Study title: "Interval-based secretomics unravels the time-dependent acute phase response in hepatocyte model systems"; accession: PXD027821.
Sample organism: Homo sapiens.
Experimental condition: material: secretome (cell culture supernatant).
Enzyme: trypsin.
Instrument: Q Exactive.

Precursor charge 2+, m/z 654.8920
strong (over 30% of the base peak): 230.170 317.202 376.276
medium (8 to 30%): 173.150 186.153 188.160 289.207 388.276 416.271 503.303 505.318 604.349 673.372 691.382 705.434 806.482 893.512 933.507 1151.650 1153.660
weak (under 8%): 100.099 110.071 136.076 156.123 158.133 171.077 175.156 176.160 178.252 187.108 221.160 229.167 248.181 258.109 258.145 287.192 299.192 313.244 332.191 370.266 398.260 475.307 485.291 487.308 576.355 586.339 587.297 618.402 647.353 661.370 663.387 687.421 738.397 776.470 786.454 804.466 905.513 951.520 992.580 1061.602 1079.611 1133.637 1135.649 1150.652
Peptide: [+229.1629]-SVSTSLEK[+229.1629]
Match probability: 99%
Not ruled out: none in contention
Modifications: a TMT 6/10/11-plex tag on the N-terminus and a TMT 6/10/11-plex tag on K8; Chemical formula: C51[13C]8H103N11[15N]2O19; Calculated mass: 1307.7702 Da; Share of listed intensity explained: 76%; Cleavages seen: 7 of 7; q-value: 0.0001; Protein: Glucokinase regulatory protein (GCKR, Q14397); Residues: 319-326; Taxon: Homo sapiens; Neutral mass: 1307.769 Da; Order not shown by the fragments: none
Explained peaks: 376.28 (y1), 505.32 (y2), 618.40 (y3), 705.43 (y4), 806.48 (y5), 893.51 (y6), 992.58 (y7), 317.20 (b1), 416.27 (b2), 503.30 (b3), 604.35 (b4), 691.38 (b5), 804.47 (b6), 933.51 (b7), 487.31 (y2-H2O), 687.42 (y4-H2O), 398.26 (b2-H2O), 485.29 (b3-H2O), 586.34 (b4-H2O), 673.37 (b5-H2O), 786.45 (b6-H2O), 289.21 (a1), 388.28 (a2), 475.31 (a3), 576.36 (a4), 663.39 (a5), 776.47 (a6), 905.51 (a7), 187.11 (internal VS), 230.17 (tag ion)